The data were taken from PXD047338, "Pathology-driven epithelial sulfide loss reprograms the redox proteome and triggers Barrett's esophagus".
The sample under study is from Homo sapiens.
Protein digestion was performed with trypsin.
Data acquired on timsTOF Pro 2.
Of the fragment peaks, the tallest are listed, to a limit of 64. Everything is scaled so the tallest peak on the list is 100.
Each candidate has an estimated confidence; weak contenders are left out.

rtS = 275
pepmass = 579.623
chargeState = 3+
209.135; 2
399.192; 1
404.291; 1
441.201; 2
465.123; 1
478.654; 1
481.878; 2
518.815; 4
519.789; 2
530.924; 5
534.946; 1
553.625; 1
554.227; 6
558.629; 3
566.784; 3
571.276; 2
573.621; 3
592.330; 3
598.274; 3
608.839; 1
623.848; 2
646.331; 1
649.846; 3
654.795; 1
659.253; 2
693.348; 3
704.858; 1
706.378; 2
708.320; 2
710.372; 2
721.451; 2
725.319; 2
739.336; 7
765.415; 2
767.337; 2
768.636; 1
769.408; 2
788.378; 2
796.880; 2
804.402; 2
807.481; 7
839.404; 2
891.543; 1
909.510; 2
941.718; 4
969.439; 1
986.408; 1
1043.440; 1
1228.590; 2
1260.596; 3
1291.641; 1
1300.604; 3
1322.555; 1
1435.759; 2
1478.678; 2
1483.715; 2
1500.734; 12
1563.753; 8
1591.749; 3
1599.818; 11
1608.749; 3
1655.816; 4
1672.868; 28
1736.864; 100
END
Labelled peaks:
parent: 1736.864
y13: 1500.734
y14: 1599.818
b13 2+: 739.336
y7: 807.481
b5: 554.227
y9 2+: 518.815
y10 2+: 592.330
b10 2+: 598.274
y11 2+: 649.846
parent-H2O 3+: 573.621
y13-NH3: 1483.715
Peptide candidates: {"HVSDDM(+15.99)KTHKNPALK": "99%"}
Modifications: oxidation on M6 | Elemental formula: C73H121N23O24S | Calculated monoisotopic mass: 1735.8676 Da | Intensity explained: 54% | Bond coverage: 8 of 14 | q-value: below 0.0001 | Protein: Adenylyl cyclase-associated protein 1 (CAP1, Q01518) | Position in protein: 273-287 | Protein's organism: Homo sapiens | Residues the ladder does not order: S3-D4, K7-T8, H9-K10, N11-A13, L14-K15